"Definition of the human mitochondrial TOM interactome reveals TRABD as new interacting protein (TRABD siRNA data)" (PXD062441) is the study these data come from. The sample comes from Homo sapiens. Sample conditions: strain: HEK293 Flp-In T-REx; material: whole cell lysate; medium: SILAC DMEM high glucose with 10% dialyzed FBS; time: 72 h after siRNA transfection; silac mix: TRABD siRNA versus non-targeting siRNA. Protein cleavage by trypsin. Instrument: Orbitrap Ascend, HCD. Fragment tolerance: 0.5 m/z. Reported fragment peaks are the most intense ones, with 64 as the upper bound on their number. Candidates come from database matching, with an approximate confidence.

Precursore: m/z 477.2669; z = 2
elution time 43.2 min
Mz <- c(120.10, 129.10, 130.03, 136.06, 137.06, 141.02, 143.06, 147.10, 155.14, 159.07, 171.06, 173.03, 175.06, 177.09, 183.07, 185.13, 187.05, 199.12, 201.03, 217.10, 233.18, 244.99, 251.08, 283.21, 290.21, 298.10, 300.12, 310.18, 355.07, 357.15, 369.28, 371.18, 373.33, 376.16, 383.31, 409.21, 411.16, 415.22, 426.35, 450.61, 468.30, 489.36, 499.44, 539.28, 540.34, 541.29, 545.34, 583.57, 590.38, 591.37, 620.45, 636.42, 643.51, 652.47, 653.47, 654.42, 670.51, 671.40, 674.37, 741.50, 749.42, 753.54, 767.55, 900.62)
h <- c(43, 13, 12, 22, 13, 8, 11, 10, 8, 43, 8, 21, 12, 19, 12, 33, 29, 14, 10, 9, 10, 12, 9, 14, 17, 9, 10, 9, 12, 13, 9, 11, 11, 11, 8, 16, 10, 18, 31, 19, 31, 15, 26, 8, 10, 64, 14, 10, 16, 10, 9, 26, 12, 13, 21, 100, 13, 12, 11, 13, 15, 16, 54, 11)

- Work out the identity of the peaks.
  - y1 +R[+10.0083], 185.13
- y2 +I, 298.10
- y3 +Q, 426.35
- y4 +D, 541.29
- y5 +L, 654.42
- y6 +L, 767.55
- b2 +DA, 187.05
- b3 +L, 300.12
- y5-H2O, 636.42
- a2, 159.07
- precursor-H2O²⁺, 468.30

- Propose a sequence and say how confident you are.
  DALLDQIR[+10.0083]
Confidence: high
Runners-up: none in contention

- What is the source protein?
  Actin nucleation-promoting factor WASL (WASL, O00401), residues 435 to 442.

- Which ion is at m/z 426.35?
  Ion: y3. m/z: 426.35. Corresponds to the last 3 residues (QIR), charge 1+.

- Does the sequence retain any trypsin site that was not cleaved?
  No, none.